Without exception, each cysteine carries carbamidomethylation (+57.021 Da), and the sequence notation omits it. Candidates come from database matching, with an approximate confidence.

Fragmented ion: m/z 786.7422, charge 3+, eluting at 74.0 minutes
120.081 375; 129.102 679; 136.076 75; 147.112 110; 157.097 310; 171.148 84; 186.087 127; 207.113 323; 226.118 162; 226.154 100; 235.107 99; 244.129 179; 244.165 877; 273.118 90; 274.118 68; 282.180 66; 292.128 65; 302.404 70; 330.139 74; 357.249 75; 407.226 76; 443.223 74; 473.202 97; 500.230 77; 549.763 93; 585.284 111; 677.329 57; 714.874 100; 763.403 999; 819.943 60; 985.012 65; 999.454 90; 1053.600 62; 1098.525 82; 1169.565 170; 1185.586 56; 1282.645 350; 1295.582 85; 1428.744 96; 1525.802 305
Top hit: GVSFGSGQLPPYDHLFEVALPK
Probability: 0.90
Alternatives: none close
Modifications: none
Mass error: -0.3 ppm
Cleavages seen: 9 of 21
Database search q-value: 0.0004
Stretches of unproven order: G1-V2, F4-Q8, P11-D13, H14-A19
Explained peaks: 120.081 = imm(F); 129.102 = a2; 136.076 = imm(Y); 147.112 = y1; 157.097 = b2; 186.087 = int. GQ; 207.113 = int. SF-CO; 226.118 = b3-H2O; 226.154 = y2-H2O; 235.107 = int. SF; 244.129 = b3; 244.165 = y2; 273.118 = int. SGQ; 274.118 = int. SFG-H2O; 282.180 = int. ALP; 292.128 = int. SFG; 330.139 = int. GSGQ; 357.249 = y3; 473.202 = int. PPYD; 714.874 = y12++; 763.403 = y13++; 819.943 = y14++; 1053.600 = y9; 1428.744 = y12; 1525.802 = y13

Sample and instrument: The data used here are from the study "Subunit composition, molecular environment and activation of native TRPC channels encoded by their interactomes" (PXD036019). Organisms in this study: Mus musculus and Rattus norvegicus. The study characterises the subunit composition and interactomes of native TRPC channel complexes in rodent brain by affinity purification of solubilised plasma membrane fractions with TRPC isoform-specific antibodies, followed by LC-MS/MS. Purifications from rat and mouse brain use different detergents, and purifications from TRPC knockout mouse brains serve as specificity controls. Conditions of this sample: material: brain plasma membrane-enriched fraction; genotype: TRPC1 knockout; treatment: affinity purification with anti-TRPC1 antibodies (1A+1B); extract: solubilised in ComplexioLyte CL-91. Proteins were cut into peptides with trypsin.